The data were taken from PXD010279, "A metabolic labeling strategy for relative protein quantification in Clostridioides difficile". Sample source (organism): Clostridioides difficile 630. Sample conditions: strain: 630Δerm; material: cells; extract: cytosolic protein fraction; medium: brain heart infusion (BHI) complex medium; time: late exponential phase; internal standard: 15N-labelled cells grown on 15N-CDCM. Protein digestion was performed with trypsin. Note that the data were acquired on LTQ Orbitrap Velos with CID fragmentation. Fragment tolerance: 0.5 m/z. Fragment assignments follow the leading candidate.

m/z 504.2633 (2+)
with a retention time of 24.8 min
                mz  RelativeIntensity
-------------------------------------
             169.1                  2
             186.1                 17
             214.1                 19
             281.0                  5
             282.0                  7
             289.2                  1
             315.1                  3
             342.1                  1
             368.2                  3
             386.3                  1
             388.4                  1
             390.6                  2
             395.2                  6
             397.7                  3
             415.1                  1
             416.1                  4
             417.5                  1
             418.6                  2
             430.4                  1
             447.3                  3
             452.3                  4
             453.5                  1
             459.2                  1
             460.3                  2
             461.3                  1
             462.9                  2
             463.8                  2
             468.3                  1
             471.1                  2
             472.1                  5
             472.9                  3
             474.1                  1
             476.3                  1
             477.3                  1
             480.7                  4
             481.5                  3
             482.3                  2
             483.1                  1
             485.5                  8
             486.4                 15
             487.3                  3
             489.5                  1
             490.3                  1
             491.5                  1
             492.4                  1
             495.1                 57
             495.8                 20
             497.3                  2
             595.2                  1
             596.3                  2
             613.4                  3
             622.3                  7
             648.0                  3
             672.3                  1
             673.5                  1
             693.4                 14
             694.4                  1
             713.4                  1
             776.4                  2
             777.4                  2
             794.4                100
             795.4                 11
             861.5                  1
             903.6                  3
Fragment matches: 395.2 [y3 +TM(ox)K], 622.3 [y5 +NL], 693.4 [y6 +A], 794.4 [y7 +T], 397.7 [y7^2], 447.3 [y8^2 +V], 214.1 [b2 +NV], 315.1 [b3 +T], 613.4 [b6 +ANL], 776.4 [y7-H2O], 368.2 [b4-H2O], 596.3 [b6-NH3], 186.1 [a2], 495.1 [prec-H2O^2], 694.4 [y6 iso1], 795.4 [y7 iso1]
Top candidate: NVTANLTM(ox)K (prob. 99%)
Mods: oxidation on M8
Intensity explained: 65%
Protein: Uncharacterized protein (CD630_27160, Q183F1)
Protein positions: 94-102
Taxon: Clostridioides difficile
Order not fixed by the main ion series: N5-L6, T7-K9